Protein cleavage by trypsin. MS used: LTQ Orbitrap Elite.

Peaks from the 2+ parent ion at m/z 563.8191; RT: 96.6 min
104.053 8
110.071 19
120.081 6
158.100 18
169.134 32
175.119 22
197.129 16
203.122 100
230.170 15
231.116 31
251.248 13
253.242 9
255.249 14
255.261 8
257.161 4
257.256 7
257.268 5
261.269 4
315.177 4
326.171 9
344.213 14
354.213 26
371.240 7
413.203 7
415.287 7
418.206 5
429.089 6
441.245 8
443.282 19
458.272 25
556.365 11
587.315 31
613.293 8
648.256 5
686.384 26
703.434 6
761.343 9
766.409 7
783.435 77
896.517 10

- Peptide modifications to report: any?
  No, there is none to report.

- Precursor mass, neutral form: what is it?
  Take the m/z, subtract 1.00728, multiply what remains by 2, and you get 1125.624 Da.

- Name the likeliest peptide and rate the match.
  MVIPVESPVR
Assignment confidence: very strong

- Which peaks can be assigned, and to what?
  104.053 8 immonium M
110.071 19 ?
120.081 6 ?
158.100 18 ?
169.134 32 internal-PV-CO
175.119 22 y(1)
197.129 16 internal-PV
203.122 100 a(2)
230.170 15 ?
231.116 31 b(2)
251.248 13 ?
253.242 9 ?
255.249 14 ?
255.261 8 ?
257.161 4 y(2)-NH3
257.256 7 ?
257.268 5 ?
261.269 4 ?
315.177 4 ?
326.171 9 internal-PVE
344.213 14 ?
354.213 26 y(3)-NH3
371.240 7 y(3)
413.203 7 internal-PVES
415.287 7 ?
418.206 5 ?
429.089 6 ?
441.245 8 ?
443.282 19 ?
458.272 25 y(4)
556.365 11 ?
587.315 31 y(5)
613.293 8 ?
648.256 5 ?
686.384 26 y(6)
703.434 6 ?
761.343 9 ?
766.409 7 y(7)-NH3
783.435 77 y(7)
896.517 10 y(8)

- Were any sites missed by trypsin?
  Missed sites: 0.

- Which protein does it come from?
  Cytochrome c oxidase subunit 2 (COX2, A0A0N9LUI6), residues 142 to 151.

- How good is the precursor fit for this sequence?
  Computed m/z 563.8181, giving +1.8 ppm error.